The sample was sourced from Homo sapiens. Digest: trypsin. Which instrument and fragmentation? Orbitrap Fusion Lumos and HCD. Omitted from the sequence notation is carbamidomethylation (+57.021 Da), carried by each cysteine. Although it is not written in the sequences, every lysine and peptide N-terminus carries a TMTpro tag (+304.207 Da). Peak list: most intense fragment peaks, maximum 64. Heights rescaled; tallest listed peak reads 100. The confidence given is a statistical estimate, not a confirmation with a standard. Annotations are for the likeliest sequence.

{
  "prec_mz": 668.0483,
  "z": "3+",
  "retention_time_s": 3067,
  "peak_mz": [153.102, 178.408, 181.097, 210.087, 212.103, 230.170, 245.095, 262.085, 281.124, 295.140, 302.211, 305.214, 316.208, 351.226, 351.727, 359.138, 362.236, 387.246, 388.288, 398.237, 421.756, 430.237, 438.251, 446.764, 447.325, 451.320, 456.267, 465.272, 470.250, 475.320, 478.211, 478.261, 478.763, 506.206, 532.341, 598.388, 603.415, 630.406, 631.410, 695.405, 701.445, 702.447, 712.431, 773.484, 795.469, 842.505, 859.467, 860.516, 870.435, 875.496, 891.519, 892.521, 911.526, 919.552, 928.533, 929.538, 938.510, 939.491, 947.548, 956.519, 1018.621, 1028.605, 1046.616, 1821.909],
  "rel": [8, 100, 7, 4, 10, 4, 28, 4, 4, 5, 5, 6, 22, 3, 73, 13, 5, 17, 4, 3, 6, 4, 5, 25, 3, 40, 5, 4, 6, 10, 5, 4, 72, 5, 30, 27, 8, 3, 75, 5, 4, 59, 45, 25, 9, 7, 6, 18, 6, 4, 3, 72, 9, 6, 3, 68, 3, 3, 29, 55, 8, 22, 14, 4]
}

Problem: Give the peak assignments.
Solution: y1 = 451.32 | y2 = 598.39 | y3 = 712.43 | y4 = 859.47 | y4^2+ = 430.24 | y5 = 956.52 | y5^2+ = 478.76 | b1 = 362.24 | b2 = 475.32 | b3 = 532.34 | b4 = 631.41 | b5 = 702.45 | b6 = 773.48 | b7 = 860.52 | b8 = 947.55 | b9 = 1046.62 | y3-NH3 = 695.41 | y4-CH4SO = 795.47 | y4-CH4SO^2+ = 398.24 | y5-CH4SO = 892.52 | y5-NH3 = 939.49 | y5-CH4SO^2+ = 446.76 | y5-NH3^2+ = 470.25 | b7-H2O = 842.51 | b8-H2O = 929.54 | b9-H2O = 1028.61 | a2 = 447.33 | a4 = 603.42 | a8 = 919.55 | a9 = 1018.62 | internal PM[Oxidation] = 245.10 | internal M[Oxidation]N = 262.09 | internal PM[Oxidation]N = 359.14 | internal PM[Oxidation]NF = 506.21 | cleaved tag = 305.21

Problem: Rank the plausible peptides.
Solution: GIGVAASSVPM[Oxidation]NFK - high, 99%

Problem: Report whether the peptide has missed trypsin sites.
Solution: Missed sites: 0.

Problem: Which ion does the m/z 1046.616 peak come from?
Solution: m/z 1046.616 represents b9, namely the first 9 residues (GIGVAASSV), charge 1+.

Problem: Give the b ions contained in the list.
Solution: b1, b2, b3, b4, b5, b6, b7, b8 and b9.